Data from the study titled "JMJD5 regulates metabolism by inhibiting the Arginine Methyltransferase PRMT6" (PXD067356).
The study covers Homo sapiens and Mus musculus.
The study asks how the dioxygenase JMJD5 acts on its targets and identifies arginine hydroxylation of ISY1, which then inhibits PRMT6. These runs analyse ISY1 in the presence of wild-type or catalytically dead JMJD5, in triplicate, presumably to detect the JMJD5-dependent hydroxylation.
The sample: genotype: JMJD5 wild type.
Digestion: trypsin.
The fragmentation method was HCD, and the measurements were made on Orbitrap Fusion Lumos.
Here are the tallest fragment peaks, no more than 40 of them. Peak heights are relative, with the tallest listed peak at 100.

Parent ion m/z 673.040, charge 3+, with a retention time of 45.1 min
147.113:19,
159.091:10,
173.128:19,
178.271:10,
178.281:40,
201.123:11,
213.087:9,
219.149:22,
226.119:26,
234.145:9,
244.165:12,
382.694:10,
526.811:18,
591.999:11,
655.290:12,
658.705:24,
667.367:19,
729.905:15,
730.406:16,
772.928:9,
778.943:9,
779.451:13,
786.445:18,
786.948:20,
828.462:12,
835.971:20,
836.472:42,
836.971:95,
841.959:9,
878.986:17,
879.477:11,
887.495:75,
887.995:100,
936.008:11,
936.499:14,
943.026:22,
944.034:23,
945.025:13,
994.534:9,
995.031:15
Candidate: [+43.0058]-SLTTITELQRRIQESAK
How sure: 40%
Also possible: none
Measured neutral mass: 2016.098 Da
Explained peaks: 147.113 -> y(1)+; 729.905 -> y(12)++; 786.445 -> y(13)++; 836.971 -> y(14)++; 887.495 -> y(15)++; 591.999 -> y(15)+++; 944.034 -> y(16)++; 936.008 -> b(16)++; 201.123 -> y(2)-NH3+; 828.462 -> y(14)-NH3++; 878.986 -> y(15)-NH3++; 226.119 -> b(2)-H2O+; 667.367 -> prec-NH3+++; 730.406 -> y(12)++ M+1; 786.948 -> y(13)++ M+1; 887.995 -> y(15)++ M+1